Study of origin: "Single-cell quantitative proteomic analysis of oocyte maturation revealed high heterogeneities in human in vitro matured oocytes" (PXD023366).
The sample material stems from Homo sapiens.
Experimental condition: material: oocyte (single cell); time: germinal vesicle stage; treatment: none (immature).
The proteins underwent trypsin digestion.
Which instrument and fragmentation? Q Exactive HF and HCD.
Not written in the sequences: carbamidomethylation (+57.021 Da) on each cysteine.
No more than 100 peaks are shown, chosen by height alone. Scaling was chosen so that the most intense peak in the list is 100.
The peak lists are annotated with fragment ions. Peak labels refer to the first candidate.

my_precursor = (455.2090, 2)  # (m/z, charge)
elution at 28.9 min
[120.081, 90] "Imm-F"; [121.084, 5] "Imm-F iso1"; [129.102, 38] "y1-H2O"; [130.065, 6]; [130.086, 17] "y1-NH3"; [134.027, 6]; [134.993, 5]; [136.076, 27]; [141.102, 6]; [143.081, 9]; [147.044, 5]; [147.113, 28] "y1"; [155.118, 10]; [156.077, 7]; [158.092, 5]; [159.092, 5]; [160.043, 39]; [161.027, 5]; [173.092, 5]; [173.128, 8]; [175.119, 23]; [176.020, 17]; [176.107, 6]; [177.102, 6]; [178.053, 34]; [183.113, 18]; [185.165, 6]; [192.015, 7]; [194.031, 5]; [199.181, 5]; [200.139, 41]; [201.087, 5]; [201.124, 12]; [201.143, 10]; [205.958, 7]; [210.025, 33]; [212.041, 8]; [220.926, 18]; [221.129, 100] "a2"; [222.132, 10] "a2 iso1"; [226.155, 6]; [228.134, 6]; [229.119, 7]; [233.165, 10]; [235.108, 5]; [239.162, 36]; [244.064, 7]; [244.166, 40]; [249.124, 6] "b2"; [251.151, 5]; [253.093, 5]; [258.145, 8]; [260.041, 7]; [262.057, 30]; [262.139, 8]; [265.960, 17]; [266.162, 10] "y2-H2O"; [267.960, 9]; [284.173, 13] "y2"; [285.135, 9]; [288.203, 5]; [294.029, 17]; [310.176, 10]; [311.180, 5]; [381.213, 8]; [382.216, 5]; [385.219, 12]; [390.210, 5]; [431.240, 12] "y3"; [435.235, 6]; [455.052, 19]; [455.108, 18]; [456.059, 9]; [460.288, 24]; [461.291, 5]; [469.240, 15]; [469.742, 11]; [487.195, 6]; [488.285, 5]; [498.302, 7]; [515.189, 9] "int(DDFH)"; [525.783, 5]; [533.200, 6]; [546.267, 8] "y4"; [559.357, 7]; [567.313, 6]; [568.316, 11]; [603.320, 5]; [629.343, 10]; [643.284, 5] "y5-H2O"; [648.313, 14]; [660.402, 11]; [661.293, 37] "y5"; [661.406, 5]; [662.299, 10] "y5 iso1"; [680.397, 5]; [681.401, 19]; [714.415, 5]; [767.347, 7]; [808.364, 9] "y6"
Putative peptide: TFDDFHK
Chance of being right: 0.95
Formula: C42H56N10O13; Theoretical neutral mass: 908.4028 Da; Mass error: +0.7 ppm; Explained intensity: 30%; Cleavages seen: 6 of 6; Species: Homo sapiens; Measured neutral mass: 908.403 Da